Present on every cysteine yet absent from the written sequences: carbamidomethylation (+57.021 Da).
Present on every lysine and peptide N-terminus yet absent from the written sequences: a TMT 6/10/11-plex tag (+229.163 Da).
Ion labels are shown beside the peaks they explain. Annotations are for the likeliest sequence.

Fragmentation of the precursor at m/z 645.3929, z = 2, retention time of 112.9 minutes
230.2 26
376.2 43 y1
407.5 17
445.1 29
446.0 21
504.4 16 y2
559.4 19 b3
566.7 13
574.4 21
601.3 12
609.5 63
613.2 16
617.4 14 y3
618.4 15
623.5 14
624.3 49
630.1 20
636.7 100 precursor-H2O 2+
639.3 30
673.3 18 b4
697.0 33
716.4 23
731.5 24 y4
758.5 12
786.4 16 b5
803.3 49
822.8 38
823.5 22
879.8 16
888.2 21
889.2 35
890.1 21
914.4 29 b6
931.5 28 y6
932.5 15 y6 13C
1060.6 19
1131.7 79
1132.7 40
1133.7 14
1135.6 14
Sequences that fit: {"ESLNLQK": "98%"}
PTMs: only the fixed ones | Calculated monoisotopic mass: 1288.7756 Da | Explained intensity: 29% | Backbone bonds with an ion: 5 of 6 | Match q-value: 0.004 | Organism: Rattus norvegicus | Precursor neutral mass: 1288.771 Da

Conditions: Material from Rattus norvegicus was analysed. Sample conditions: strain: Han Wistar (RjHan:WI); time: 12 weeks on diet; diet: CDAA and CSAA animals mixed in one TMT plex. Cleaved with trypsin. Run on Orbitrap Fusion Lumos, fragmented with CID. Fragment tolerance: 0.5 m/z.